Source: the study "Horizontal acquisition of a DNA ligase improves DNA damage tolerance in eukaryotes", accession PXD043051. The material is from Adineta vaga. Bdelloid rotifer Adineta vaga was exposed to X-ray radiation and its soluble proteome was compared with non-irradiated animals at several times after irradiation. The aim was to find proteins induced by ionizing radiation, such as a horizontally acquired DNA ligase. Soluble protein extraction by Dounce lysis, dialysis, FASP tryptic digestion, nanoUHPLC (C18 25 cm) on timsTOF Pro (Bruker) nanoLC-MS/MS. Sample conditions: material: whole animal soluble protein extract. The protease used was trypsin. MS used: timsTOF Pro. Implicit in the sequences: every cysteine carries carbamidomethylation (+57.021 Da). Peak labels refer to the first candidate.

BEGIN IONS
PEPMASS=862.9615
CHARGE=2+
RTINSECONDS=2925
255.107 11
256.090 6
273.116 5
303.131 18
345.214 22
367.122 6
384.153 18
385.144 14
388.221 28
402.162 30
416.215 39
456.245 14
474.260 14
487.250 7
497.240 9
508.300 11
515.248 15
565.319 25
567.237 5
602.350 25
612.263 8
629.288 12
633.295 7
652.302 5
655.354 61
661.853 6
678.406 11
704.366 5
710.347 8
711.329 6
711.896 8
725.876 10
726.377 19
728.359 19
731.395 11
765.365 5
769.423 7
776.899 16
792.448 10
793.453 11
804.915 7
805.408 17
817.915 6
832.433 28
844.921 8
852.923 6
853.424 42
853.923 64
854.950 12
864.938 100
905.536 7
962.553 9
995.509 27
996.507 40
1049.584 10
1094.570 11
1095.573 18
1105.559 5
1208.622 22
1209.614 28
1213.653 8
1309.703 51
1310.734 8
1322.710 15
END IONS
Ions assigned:
303.131: b3
388.221: a4
416.215: b4
508.300: y4
565.319: y5
655.354: y12++
678.406: y6
711.896: y13++
792.448: y7
905.536: y8
962.553: y9
1309.703: y12
Candidate peptides: {"TSNIP(ox)YAGINIGPVHR": "tentative"}
Measured neutral mass: 1723.908 Da